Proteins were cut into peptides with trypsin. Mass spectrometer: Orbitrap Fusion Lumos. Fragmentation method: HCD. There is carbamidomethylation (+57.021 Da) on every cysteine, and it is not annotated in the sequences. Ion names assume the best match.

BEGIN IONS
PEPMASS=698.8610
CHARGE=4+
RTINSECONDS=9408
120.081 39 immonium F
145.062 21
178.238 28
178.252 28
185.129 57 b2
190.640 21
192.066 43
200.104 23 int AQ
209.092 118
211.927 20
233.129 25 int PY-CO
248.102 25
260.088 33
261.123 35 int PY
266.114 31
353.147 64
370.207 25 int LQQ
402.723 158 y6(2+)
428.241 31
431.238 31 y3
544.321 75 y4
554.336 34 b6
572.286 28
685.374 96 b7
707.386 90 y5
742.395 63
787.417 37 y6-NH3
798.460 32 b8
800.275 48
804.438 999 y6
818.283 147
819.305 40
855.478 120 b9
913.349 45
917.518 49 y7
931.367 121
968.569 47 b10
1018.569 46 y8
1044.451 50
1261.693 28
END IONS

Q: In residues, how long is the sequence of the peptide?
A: A total of 25 residues.

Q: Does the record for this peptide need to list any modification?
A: None.

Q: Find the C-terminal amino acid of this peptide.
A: The residue is arginine (R).

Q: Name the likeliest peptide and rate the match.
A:
1. IAIGAQMIGLAQGCFDQTIPYLQQR | 0.99

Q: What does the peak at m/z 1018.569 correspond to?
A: The peak at m/z 1018.569 comes from y8, that is, the last 8 residues (TIPYLQQR), charge 1+.

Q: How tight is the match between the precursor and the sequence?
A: m/z calculated: 698.8610. Resulting error: 0.0 ppm.